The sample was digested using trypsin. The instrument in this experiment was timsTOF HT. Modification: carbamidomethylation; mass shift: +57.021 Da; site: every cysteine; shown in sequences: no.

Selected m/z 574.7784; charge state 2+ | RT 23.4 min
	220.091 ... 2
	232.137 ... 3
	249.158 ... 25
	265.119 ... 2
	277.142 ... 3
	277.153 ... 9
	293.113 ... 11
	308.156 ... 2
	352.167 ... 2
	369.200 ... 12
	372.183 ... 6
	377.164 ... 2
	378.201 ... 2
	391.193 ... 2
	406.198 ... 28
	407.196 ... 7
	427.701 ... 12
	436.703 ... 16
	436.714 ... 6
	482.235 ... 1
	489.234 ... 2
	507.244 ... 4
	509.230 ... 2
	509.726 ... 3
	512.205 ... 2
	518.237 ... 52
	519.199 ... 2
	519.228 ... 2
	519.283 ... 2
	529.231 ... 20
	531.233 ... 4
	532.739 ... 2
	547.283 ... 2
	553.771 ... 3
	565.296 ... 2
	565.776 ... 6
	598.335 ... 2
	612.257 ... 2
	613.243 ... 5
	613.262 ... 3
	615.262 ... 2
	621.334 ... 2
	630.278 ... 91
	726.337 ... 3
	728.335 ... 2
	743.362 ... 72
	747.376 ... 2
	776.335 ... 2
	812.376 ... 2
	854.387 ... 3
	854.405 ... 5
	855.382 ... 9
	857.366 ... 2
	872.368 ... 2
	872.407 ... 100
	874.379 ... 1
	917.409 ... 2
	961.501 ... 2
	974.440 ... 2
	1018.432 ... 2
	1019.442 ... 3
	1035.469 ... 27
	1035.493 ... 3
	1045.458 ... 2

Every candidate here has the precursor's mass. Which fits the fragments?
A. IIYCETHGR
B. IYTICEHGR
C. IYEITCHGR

IYEITCHGR, candidate C. Matched ions (b and y): 6 for A, 10 for B and 16 for C.

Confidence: very strong, 99%
Interpreted peaks: 232.137 [y2] | 369.200 [y3] | 529.231 [y4] | 265.119 [y4^2+] | 630.278 [y5] | 743.362 [y6] | 372.183 [y6^2+] | 872.407 [y7] | 436.703 [y7^2+] | 1035.469 [y8] | 518.237 [y8^2+] | 277.153 [b2] | 406.198 [b3] | 519.283 [b4] | 917.409 [b7] | 974.440 [b8] | 352.167 [y3-17] | 512.205 [y4-17] | 613.243 [y5-17] | 726.337 [y6-17] | 854.387 [y7-18] | 855.382 [y7-17] | 427.701 [y7-18^2+] | 1018.432 [y8-17] | 509.230 [y8-18^2+] | 509.726 [y8-17^2+] | 249.158 [a2] | 378.201 [a3] | 565.776 [prec-18^2+] | 293.113 [internal YE] | 507.244 [internal YEIT]